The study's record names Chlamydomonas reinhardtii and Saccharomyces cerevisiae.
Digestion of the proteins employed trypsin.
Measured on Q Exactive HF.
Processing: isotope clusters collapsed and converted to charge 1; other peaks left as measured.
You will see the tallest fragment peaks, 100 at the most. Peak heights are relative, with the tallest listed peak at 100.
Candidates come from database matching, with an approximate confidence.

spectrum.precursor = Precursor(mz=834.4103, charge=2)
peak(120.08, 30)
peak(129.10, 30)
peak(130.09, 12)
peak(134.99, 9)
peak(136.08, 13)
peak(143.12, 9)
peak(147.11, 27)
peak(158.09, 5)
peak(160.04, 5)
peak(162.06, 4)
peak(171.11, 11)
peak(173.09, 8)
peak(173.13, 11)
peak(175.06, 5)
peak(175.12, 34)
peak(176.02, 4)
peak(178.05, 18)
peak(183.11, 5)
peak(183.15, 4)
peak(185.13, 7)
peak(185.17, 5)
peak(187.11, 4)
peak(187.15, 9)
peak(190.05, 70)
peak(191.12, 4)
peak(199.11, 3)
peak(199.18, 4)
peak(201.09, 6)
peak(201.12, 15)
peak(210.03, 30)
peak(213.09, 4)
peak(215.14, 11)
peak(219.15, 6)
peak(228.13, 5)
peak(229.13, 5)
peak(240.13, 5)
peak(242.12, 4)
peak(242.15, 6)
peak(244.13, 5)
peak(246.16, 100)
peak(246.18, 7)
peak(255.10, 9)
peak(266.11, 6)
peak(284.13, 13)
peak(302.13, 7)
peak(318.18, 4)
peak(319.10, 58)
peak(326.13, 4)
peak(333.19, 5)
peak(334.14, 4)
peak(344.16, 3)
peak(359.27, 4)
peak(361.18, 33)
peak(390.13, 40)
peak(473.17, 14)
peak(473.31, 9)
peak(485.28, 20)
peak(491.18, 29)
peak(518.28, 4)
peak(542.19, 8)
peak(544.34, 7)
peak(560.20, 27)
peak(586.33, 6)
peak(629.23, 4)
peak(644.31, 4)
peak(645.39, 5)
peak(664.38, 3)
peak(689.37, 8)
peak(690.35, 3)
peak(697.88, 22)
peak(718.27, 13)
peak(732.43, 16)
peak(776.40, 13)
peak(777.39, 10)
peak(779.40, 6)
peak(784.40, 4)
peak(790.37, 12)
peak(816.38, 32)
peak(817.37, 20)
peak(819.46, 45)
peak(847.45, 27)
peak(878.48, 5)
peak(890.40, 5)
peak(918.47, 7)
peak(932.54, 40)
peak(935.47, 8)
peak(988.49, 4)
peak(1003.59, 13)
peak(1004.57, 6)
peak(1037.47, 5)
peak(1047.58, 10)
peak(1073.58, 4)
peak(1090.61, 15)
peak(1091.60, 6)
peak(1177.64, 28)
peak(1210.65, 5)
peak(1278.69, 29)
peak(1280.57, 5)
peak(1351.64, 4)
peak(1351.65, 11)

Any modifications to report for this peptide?
Yes. Modification(s): acetylation on the N-terminus and oxidation on M1.

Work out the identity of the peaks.
190.05 [b(1)], 319.10 [b(2)], 819.46 [y(8)], 390.13 [b(3)], 932.54 [y(9)], 129.10 [y(1)-18], 491.18 [b(4)], 1278.69 [y(13)], 1177.64 [y(12)], 560.20 [b(5)-18], 147.11 [y(1)], 732.43 [y(7)], 1090.61 [y(11)], 473.17 [b(4)-18], 284.13 [int. EAT-18], 718.27 [b(7)-18], 130.09 [y(1)-17], 255.10 [b(2)-64], 473.31 [y(4)], 544.34 [y(5)], 246.18 [y(2)], 302.13 [int. EAT], 645.39 [y(6)], 1073.58 [y(11)-17], 326.13 [b(3)-64], 162.06 [a(1)], 359.27 [y(3)]

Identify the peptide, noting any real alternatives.
(+42.01)-M(+15.99)EATSSALSSTANLVK
Posterior probability: 99%
Alternative assignments: none

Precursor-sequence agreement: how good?
theoretical_mz=834.4115; error=-1.4 ppm.

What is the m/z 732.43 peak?
The signal at m/z 732.43 corresponds to y(7), namely the last 7 residues (STANLVK), charge 1+.

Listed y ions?
y1, y2, y3, y4, y5, y6, y7, y8, y9, y11, y12 and y13.

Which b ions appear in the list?
b1, b2, b3 and b4.